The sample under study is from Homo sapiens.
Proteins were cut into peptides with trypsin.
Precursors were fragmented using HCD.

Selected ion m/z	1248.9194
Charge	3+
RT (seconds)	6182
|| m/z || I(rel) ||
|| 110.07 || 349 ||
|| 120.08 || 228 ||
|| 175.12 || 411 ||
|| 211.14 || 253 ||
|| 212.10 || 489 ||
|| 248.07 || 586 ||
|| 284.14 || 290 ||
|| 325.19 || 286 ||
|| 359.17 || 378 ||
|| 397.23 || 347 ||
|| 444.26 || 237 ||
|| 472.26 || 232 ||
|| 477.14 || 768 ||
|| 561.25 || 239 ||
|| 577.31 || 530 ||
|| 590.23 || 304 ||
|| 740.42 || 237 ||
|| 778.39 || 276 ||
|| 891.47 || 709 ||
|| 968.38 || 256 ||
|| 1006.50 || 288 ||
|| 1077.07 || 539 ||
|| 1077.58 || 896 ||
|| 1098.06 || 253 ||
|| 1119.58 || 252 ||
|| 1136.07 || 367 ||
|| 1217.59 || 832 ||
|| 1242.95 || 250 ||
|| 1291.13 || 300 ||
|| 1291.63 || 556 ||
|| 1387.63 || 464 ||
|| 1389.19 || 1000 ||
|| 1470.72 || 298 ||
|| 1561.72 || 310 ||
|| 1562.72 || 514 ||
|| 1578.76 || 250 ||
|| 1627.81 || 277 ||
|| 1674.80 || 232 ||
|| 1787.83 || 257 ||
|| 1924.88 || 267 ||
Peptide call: SC(cam)NDLSQYPVFPWIIHDYSSSELDLSNPGTFR
Chance of being right: 90%
Chemical formula: C168H242N42O54S | Calculated mass: 3743.7202 Da | Precursor mass error: +4.3 ppm | Species: Homo sapiens | Residues the ladder does not order: S1-C2, N3-D4, S6-Q7, P9-V10, P12-I15, D17-E22, S26-N27, P28-F31
Peak annotations: 110.07 imm(H), 120.08 imm(F), 175.12 y1, 212.10 NP internal, 248.07 b2, 284.14 PW internal, 397.23 PWI internal, 477.14 b4, 577.31 y5, 590.23 b5, 740.42 PVFPWI internal, 778.39 y7, 891.47 y8, 968.38 b8, 1006.50 y9, 1119.58 y10, 1217.59 y21(2+), 1291.13 y22(2+), 1291.63 y22(2+) iso1, 1389.19 y24(2+), 1470.72 y25(2+), 1787.83 y16, 1924.88 y17